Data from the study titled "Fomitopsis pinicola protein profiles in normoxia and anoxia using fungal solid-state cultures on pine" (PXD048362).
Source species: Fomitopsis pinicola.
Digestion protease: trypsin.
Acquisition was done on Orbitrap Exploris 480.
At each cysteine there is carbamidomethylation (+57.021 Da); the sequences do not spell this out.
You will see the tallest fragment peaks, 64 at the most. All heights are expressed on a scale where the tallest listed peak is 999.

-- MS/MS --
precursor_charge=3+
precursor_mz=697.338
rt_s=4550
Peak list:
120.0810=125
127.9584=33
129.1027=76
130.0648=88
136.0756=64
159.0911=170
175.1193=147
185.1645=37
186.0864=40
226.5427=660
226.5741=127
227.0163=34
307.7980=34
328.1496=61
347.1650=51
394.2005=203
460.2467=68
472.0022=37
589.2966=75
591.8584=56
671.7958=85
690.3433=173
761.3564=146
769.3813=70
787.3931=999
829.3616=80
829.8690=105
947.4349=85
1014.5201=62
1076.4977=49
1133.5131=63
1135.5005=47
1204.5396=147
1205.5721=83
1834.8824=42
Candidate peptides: {"IFHDTFWEGAVPTEIGDR": "very strong"}
Formula: C96H136N24O29
Calculated monoisotopic mass: 2088.9905 Da
Explained intensity: 61%
Backbone bonds with an ion: 11 of 17
Protein: FAD/NAD-binding domain-containing protein (FOMPIDRAFT_143501, S8F254)
Protein positions: 435-452
Measured neutral mass: 2088.992 Da
Order taken from the database: I1-F6, G16-D17
Fragment assignments: 120.0810 is Imm-F; 159.0911 is Imm-W; 175.1193 is y1; 328.1496 is int PTE; 347.1650 is y3; 394.2005 is y7^2; 460.2467 is y4; 589.2966 is y5; 690.3433 is y6; 761.3564 is b6; 769.3813 is y7-18; 787.3931 is y7; 947.4349 is b7; 1014.5201 is y10; 1076.4977 is b8; 1133.5131 is b9; 1204.5396 is b10